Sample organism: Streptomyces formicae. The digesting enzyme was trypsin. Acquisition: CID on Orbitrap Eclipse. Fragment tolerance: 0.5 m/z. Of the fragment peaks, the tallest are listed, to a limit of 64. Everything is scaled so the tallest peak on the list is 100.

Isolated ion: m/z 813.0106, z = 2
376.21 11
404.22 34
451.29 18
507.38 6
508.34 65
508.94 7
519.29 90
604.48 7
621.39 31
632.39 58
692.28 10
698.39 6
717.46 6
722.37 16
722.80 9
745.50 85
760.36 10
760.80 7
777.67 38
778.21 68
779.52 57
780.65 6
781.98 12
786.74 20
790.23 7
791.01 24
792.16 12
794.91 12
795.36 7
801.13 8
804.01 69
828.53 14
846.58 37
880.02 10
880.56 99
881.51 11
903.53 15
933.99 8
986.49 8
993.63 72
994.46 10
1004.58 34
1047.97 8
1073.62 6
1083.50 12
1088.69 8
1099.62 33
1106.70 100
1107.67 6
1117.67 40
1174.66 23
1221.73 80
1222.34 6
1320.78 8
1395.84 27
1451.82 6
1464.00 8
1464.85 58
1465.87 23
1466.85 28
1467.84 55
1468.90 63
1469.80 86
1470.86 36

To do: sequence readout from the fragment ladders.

The 2+ precursor ion, m/z 813.0106, has neutral mass 1624.007 Da.

Starting from water plus a proton (19.018), the y series reads from the C-terminus:
y1 451.29: +432.27 = K(+304.21)
y2 508.34: +57.05 = G
y3 621.39: +113.05 = L/I
y4 722.37: +100.98 = T
y5 779.52: +57.15 = G
y6 880.56: +101.04 = T
y7 993.63: +113.07 = L/I
y8 1106.70: +113.07 = L/I
y9 1221.73: +115.03 = D
Taking the last y ion from MH+ leaves 403.28 = V with the terminal +304.21

b-ion ladder, read starting at the N-terminus, from a single proton (1.007):
b1 404.22: +403.21 = V with the terminal +304.21
b2 519.29: +115.07 = D
b3 632.39: +113.10 = L/I
b4 745.50: +113.11 = L/I
b5 846.58: +101.08 = T
b6 903.53: +56.95 = G
b7 1004.58: +101.05 = T
b8 1117.67: +113.09 = L/I
b9 1174.66: +56.99 = G
Last b ion to MH+ minus water: 432.34 = K(+304.21)

The sequence assigned to this spectrum is [+304.2071]-VDIITGTLGK[+304.2071], and its computed mass is 1624.006 Da. The ladders do not distinguish L from I.

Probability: 0.99
Fragment annotation:
1106.70	y8+
880.56	y6+
519.29	b2+
745.50	b4+
1221.73	y9+
993.63	y7+
804.01	parent-H2O++
508.34	y2+
632.39	b3+
779.52	y5+
1117.67	b8+
846.58	b5+
1004.58	b7+
404.22	b1+
1099.62	b8-H2O+
621.39	y3+
1174.66	b9+
451.29	y1+
722.37	y4+
903.53	b6+
828.53	b5-H2O+
881.51	y6+ 13C
376.21	a1+
994.46	y7+ 13C
1088.69	y8-H2O+
986.49	b7-H2O+
1107.67	y8+ 13C
717.46	a4+
780.65	y5+ 13C